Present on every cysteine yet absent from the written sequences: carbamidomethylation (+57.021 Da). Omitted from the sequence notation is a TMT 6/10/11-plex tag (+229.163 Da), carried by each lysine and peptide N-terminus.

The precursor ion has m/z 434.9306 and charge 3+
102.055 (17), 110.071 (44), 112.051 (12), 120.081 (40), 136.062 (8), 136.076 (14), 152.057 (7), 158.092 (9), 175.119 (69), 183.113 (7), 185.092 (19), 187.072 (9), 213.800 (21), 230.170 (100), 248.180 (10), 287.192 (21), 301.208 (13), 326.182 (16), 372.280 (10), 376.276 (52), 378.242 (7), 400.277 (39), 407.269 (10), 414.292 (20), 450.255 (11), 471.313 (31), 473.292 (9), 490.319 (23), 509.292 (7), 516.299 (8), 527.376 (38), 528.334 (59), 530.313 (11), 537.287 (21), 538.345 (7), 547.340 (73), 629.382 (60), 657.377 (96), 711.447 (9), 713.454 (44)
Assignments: 376.276 [y1]; 490.319 [y2]; 547.340 [y3]; 287.192 [b1]; 400.277 [b2]; 471.313 [b3]; 528.334 [b4]; 657.377 [b5]; 473.292 [y2-NH3]; 530.313 [y3-NH3]; 629.382 [y4-NH3]; 372.280 [a2]; 187.072 [int GE]; 102.055 [E immonium]; 230.170 [cleaved tag]
Best hit: GLAGEVGNK
Assignment confidence: secure, 99%
Other candidates: none close
Molecular formula: C51[13C]8H101N13[15N]2O17; Monoisotopic mass: 1301.7709 Da; Intensity explained: 57%; Protein match: Collagen alpha-2(VI) chain (COL6A2, P12110); Species: Homo sapiens; Order taken from the database: none

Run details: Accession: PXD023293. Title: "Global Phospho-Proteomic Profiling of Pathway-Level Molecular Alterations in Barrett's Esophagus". Organism(s): Homo sapiens. Sample details: material: esophageal biopsy; multiplexed: Barrett's esophagus, paired adjacent normal and non-Barrett's control biopsies. Enzymatic digestion was performed using trypsin. Instrument of acquisition: Q Exactive HF-X. Charge deconvolution was applied to those fragments whose charge was readable.